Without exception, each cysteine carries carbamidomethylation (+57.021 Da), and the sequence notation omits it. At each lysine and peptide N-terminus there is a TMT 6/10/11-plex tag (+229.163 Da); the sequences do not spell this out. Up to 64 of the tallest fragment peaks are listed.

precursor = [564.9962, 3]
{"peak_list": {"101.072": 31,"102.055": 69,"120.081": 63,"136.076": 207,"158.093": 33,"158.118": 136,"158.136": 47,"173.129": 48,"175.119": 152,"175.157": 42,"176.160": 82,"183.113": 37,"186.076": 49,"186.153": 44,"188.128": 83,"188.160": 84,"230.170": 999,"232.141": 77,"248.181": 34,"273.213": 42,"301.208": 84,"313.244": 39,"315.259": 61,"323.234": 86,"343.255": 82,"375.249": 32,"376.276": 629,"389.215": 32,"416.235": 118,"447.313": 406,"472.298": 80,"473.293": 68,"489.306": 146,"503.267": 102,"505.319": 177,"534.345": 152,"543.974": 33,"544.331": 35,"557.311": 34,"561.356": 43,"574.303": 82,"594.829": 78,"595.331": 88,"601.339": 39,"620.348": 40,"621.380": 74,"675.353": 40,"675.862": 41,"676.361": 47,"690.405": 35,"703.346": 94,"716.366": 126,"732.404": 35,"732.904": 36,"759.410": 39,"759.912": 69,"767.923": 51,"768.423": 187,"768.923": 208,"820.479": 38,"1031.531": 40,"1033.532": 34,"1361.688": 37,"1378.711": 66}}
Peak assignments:
| m/z | ion |
|---|---|
| 376.276 | y1 |
| 505.319 | y2 |
| 620.348 | y3 |
| 489.306 | y4 2+ |
| 675.862 | y7 2+ |
| 343.255 | b1 |
| 472.298 | b2 |
| 601.339 | b3 |
| 716.366 | b4 |
| 594.829 | b6 2+ |
| 315.259 | a1 |
| 102.055 | immonium E |
| 230.170 | intact tag |
| 595.331 | b6 2+ 13C |
| 676.361 | y7 2+ 13C |
Proposed peptides: {"LEEDKDEK": 0.99}
Modifications: only the fixed ones
Monoisotopic mass: 1691.9550 Da
Mass error: +6.9 ppm
Share of listed intensity explained: 42%
Cleavages seen: 7 of 7
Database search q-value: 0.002
From protein: Ankycorbin (Rai14, Q9EP71)
Species: Mus musculus
Order not fixed by the main ion series: none

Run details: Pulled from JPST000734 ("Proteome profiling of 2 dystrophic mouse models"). Species of origin: Mus musculus. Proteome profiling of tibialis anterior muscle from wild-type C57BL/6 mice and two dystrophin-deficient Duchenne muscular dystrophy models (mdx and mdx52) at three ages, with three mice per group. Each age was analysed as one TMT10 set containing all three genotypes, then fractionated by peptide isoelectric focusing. Conditions of this sample: strain: C57BL/6 background; material: tibialis anterior muscle; health: mixed: healthy and Duchenne muscular dystrophy models; time: 16 weeks of age; multiplexed genotypes: wild type, mdx, mdx52 (3 mice each); fraction: IEF fraction 34. The protein sample was treated with trypsin for digestion. Fragmentation was carried out by HCD, with Q Exactive as the instrument.